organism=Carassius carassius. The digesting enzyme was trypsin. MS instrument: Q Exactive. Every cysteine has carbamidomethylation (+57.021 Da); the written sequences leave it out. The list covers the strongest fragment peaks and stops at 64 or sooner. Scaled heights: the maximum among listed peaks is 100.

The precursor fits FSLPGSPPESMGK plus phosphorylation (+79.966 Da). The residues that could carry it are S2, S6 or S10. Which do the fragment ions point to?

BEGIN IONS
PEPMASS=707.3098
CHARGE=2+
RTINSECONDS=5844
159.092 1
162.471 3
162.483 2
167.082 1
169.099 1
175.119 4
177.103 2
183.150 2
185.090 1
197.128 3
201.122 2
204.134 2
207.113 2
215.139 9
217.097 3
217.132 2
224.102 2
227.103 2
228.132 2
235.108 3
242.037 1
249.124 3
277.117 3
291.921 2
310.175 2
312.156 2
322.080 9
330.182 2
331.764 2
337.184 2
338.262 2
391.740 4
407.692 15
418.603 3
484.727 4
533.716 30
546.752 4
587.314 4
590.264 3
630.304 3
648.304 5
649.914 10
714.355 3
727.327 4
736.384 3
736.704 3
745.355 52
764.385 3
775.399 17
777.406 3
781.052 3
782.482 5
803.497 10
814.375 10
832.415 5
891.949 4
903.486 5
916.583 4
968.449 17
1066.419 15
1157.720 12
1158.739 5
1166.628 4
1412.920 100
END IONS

b2 at 235.108, y10++ at 533.716 and y10 at 1066.419: consistent with S6, not with S2. Looking at y6 at 648.304 and y7 at 745.355, the match is with S6, not with S10. The residue carrying it is S6: FSLPGS[Phospho]PPESMGK.

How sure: 99%
Assignments:
y2: 204.134
a2: 207.113
b2-H2O: 217.097
b2: 235.108
internal-PGS[Phospho]: 322.080
b3-H2O: 330.182
y8-H3PO4++: 407.692
y10-H3PO4++: 484.727
y10++: 533.716
y11++: 590.264
y6: 648.304
y7: 745.355
y8-H3PO4: 814.375
y10-H3PO4: 968.449
y10: 1066.419